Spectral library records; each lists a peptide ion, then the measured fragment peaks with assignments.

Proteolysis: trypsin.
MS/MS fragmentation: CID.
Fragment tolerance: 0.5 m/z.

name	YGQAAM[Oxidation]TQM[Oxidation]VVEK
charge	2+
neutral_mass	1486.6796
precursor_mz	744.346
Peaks
(276.31,4)
(349.14,6) b3
(375.16,14) y3
(446.31,5)
(474.11,14) y4 or b5-NH3
(475.05,4)
(491.13,9) b5
(501.37,6)
(526.23,4)
(557.84,5)
(570.33,8) y10^2+
(574.40,3)
(588.31,26)
(603.22,3) y5-H2O
(612.51,4)
(614.46,3)
(621.29,10) y5
(625.40,5)
(634.58,12) y11^2+
(638.36,6) b6
(646.36,3)
(652.02,4)
(666.60,3)
(669.19,5)
(679.80,9)
(684.53,11)
(695.57,3)
(696.30,3)
(700.11,7)
(703.70,5)
(708.29,5)
(709.28,7)
(711.40,15)
(712.51,53)
(713.57,5)
(714.71,6)
(717.45,3)
(722.60,4)
(726.31,100)
(727.38,19)
(732.57,9)
(735.23,62) p-H2O^2+
(735.89,44)
(807.88,4)
(836.03,7)
(849.58,3)
(850.43,16) y7
(851.39,8) y7 isotope
(877.03,12)
(997.39,34) y8
(998.55,10) y8 isotope
(1004.36,3)
(1014.53,3)
(1068.34,32) y9
(1069.57,6)
(1095.67,4)
(1113.35,11) b10
(1114.41,6) b10 isotope
(1139.44,16) y10
(1140.59,9) y10 isotope
(1194.36,4) b11-H2O
(1212.30,12) b11
(1341.37,11) b12
(1342.29,4) b12 isotope
How sure: 0.99

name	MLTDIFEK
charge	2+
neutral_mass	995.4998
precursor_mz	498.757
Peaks
(172.08,4)
(217.09,20) a2
(245.08,13) b2
(346.11,2) b3
(367.64,1)
(423.19,3) y3
(429.44,2)
(433.26,1)
(455.53,1)
(459.39,2)
(461.17,1)
(465.01,2)
(465.96,1)
(474.73,3)
(476.41,1)
(480.40,2)
(481.34,2)
(485.67,1)
(486.59,2)
(489.81,100) p-H2O^2+
(490.71,2)
(536.47,4)
(565.21,2)
(574.23,4) b5
(575.05,2)
(607.23,10)
(608.19,1)
(617.42,1)
(619.70,1)
(636.32,1)
(651.36,7) y5
(666.00,1)
(674.75,3)
(682.18,1)
(688.45,2)
(734.38,2)
(752.38,89) y6
(753.39,11) y6 isotope
(847.50,2)
(848.46,1)
(850.44,2) b7
(864.89,1)
(865.50,12) y7
(866.60,2) y7 isotope
How sure: 0.99

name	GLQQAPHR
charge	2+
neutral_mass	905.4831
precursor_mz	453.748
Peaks
(143.10,6) a2
(157.11,5) y1-H2O
(165.03,5)
(171.05,5) b2
(175.06,14) y1
(225.10,8)
(257.12,7)
(259.07,6)
(276.14,14)
(288.20,8)
(299.15,13) b3
(312.14,4) y2
(338.21,6)
(351.29,10)
(353.39,4)
(354.22,10)
(359.98,79)
(360.80,26)
(368.62,35) y6^2+
(369.26,9)
(370.19,5)
(390.60,6)
(391.26,5) y3-H2O
(399.39,7)
(404.66,5)
(406.28,7)
(407.20,5)
(409.26,80) y3
(410.23,15)
(413.06,7)
(413.76,10)
(416.31,7)
(421.42,5)
(422.23,45)
(425.27,8) y7^2+
(427.37,12) b4
(428.26,7)
(430.52,4)
(435.24,26)
(436.48,69)
(437.23,9)
(443.94,36)
(445.04,100) p-H2O^2+
(445.72,26)
(477.38,8)
(480.31,52) y4
(481.26,18)
(498.28,28) b5
(499.27,9) b5 isotope
(545.35,17)
(606.30,5)
(607.47,5)
(608.38,56) y5
(609.36,12) y5 isotope
(614.34,7)
(632.35,65)
(719.40,4) y6-NH3
(720.37,18)
(721.35,11)
(732.36,15) b7
(733.34,9) b7 isotope
(736.43,18) y6
(737.40,6) y6 isotope
(760.46,5)
How sure: 0.99